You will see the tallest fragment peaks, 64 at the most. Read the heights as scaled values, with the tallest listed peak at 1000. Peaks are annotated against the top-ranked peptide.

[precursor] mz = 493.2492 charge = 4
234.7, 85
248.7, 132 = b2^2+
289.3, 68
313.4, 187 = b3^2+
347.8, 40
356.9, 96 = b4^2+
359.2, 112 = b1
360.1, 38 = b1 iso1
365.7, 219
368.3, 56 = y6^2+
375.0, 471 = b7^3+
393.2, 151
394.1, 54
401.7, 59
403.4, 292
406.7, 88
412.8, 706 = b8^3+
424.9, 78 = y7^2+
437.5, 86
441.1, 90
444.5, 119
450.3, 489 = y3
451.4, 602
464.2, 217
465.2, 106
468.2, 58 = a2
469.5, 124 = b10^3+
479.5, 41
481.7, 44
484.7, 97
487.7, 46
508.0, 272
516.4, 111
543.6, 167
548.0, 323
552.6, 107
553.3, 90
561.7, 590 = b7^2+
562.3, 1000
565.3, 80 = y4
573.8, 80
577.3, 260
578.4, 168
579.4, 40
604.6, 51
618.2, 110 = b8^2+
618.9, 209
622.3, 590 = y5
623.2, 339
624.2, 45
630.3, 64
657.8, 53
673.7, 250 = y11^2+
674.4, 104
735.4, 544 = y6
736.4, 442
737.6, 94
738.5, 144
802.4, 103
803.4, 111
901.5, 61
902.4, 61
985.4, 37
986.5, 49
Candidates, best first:
* (+229.16)-EHESLC(+57.02)HILGDFQR [99%]
Modified residues: a TMT 6/10/11-plex tag on the N-terminus and carbamidomethylation on C6 | Molecular formula: C82[13C]4H133N24[15N]O26S | Mass error: -0.1 ppm | Explained intensity: 40% | Cleavages seen: 9 of 13 | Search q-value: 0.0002 | Source protein: DNA replication ATP-dependent helicase/nuclease DNA2 (DNA2, P51530) | Protein positions: 1046-1059 | Organism: Homo sapiens | Precursor neutral mass: 1968.968 Da | Order taken from the database: L5-H7, F12-R14

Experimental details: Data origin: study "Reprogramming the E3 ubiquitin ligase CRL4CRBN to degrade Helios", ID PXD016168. The sample derives from Homo sapiens. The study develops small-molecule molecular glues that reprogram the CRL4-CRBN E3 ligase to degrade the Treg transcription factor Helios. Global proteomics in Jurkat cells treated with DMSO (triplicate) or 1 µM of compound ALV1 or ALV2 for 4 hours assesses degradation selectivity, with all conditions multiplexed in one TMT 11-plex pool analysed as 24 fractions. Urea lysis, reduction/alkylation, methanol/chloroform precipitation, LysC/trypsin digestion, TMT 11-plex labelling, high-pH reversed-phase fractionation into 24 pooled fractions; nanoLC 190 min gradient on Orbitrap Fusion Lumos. Protein digestion was performed with trypsin. Acquisition details: instrument Orbitrap Fusion Lumos, fragmentation CID. Fragment tolerance: 0.5 m/z.